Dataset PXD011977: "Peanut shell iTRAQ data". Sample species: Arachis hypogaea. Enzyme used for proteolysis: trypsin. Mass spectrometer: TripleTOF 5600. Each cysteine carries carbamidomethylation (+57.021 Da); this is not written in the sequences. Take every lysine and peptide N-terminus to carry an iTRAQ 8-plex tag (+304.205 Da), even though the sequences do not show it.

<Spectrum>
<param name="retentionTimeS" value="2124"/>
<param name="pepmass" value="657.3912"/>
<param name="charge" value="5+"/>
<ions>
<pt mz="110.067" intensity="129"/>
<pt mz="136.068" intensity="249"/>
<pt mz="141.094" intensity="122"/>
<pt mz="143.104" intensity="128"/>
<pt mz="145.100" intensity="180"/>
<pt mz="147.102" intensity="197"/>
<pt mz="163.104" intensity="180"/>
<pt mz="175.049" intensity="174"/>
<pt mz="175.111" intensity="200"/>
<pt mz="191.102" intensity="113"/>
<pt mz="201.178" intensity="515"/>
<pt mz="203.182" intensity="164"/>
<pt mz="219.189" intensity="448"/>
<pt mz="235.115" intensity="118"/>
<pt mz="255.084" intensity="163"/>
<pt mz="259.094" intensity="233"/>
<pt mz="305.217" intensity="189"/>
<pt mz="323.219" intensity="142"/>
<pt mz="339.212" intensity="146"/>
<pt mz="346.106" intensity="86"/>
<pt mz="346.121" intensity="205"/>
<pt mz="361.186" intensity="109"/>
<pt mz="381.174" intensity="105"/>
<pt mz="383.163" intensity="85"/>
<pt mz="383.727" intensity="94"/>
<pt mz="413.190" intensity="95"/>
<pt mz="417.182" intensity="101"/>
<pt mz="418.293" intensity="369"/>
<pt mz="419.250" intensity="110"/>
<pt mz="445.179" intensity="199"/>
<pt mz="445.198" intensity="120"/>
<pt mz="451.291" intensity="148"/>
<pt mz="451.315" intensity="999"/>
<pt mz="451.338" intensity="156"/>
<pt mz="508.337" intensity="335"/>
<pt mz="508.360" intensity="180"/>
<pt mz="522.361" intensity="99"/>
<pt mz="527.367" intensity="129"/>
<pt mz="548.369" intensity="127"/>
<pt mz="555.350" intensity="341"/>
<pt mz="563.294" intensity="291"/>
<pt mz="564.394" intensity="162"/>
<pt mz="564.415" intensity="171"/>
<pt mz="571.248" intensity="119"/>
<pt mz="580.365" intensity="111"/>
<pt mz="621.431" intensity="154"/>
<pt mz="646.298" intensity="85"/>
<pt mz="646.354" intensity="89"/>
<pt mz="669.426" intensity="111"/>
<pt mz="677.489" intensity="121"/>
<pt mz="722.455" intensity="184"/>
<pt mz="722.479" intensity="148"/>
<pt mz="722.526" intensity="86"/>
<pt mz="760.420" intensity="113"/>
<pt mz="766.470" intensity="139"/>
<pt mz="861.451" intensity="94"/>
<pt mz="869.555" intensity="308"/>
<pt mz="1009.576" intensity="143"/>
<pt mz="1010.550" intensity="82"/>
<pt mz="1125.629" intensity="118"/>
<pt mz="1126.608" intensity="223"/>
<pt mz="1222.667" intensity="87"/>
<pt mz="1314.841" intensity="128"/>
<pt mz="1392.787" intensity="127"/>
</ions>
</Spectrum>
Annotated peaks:
m/z 451.315: y1+ +K
m/z 564.394: y2+ +L
m/z 677.489: y3+ +L
m/z 418.293: b1+ +L
m/z 555.350: b2+ +H
m/z 383.727: b5++ +PGG
m/z 1010.550: b7+ +PF
m/z 563.294: b8++ +D
m/z 1222.667: b9+ +P
m/z 527.367: a2+
m/z 571.248: internal PGGPFD
Best match: LHPGGPFDPLGLAKDPDQAALLK (0.90)
Modifications: only the fixed ones; Elemental formula: C130[13C]21H244N37[15N]3O40; Calculated mass: 3281.8904 Da; Error: +8.9 ppm; Share of listed intensity explained: 25%; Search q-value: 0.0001; Observed mass: 3281.920 Da